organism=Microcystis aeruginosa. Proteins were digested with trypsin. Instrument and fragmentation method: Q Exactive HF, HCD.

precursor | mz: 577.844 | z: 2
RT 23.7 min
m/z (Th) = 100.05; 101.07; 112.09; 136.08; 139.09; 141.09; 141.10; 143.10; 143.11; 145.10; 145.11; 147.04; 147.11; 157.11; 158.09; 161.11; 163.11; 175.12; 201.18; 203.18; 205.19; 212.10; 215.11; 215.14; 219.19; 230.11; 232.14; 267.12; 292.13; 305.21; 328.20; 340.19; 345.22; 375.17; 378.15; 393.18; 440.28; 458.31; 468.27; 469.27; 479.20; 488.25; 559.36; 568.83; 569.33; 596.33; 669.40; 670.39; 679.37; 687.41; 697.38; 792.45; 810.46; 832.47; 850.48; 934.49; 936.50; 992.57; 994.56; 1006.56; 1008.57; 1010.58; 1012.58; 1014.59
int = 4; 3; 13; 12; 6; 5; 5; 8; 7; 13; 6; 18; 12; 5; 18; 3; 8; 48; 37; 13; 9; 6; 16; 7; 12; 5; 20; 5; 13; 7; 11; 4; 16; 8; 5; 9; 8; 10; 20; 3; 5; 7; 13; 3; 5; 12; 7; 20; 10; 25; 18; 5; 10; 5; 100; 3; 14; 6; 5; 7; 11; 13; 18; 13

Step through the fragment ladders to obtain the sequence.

Precursor m/z 577.844, charge 2+, neutral mass 1153.673 Da.

The y-ion series, read from the C-terminus, with a start of 19.018 (water plus a proton):
y1 175.12: +156.10 = R
y2 232.14: +57.02 = G
y3 345.22: +113.08 = L/I
y4 458.31: +113.09 = L/I
y5 559.36: +101.05 = T
y6 687.41: +128.05 = Q
Mass difference, last y ion to MH+: 467.27 = Y with the terminal +304.21

Starting from a proton (1.007), the b series reads from the N-terminus:
b1 468.27: +467.26 = Y with the terminal +304.21
b2 596.33: +128.06 = Q
b3 697.38: +101.05 = T
b4 810.46: +113.08 = L/I
The last b ion falls 326.21 short of MH+ minus water, which corresponds to unidentified residues

The peptide in the match is (+304.21)-YQTLIGR, at 1153.676 Da by calculation. These steps cannot tell L from I.

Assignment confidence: 99%
What each peak is:
175.12  y1
687.41  y6
468.27  b1
670.39  y6-NH3
232.14  y2
697.38  b3
158.09  y1-NH3
345.22  y3
215.11  y2-NH3
559.36  y5
112.09  immonium R-NH3
596.33  b2
136.08  immonium Y
328.20  y3-NH3
679.37  b3-H2O
810.46  b4
458.31  y4
440.28  a1
792.45  b4-H2O
157.11  y1-H2O
569.33  p-NH3++
101.07  immonium Q